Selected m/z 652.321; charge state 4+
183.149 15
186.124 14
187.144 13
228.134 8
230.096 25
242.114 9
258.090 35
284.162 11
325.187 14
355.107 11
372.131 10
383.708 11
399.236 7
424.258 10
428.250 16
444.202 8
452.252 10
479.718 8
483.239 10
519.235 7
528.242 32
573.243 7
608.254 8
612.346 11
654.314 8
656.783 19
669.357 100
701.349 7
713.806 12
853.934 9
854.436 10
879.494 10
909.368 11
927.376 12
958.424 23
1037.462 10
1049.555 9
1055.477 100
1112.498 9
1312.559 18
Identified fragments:
- b1, 186.12
- int. IN, 228.13
- int. PC(+57.02)-CO, 230.10
- int. PSG, 242.11
- int. PC(+57.02), 258.09
- int. INP, 325.19
- int. NPC(+57.02), 372.13
- b7++, 383.71
- b3, 428.25
- y3, 444.20
- int. PSGPI, 452.25
- y7++, 479.72
- int. PPC(+57.02)K, 483.24
- y8-H2O++, 519.24
- y8++, 528.24
- y4, 573.24
- y9++, 608.25
- y10++, 656.78
- b6, 669.36
- y11++, 713.81
- b8, 879.49
- y7, 958.42
- y8-H2O, 1037.46
- b10-H2O, 1049.56
- y8, 1055.48
- y10, 1312.56
Match: (+57.02)-KLEPSGPISTINPC(+57.02)PPC(+57.02)KEC(+57.02)HK [55%]; alternatively K(+57.02)LEPSGPISTINPC(+57.02)PPC(+57.02)KEC(+57.02)HK [35%]
These differ only in where the modification sits.
Measured neutral mass: 2605.255 Da

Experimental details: Enzyme used for proteolysis: trypsin. For these measurements the instrument was Q Exactive and fragmentation was done by HCD.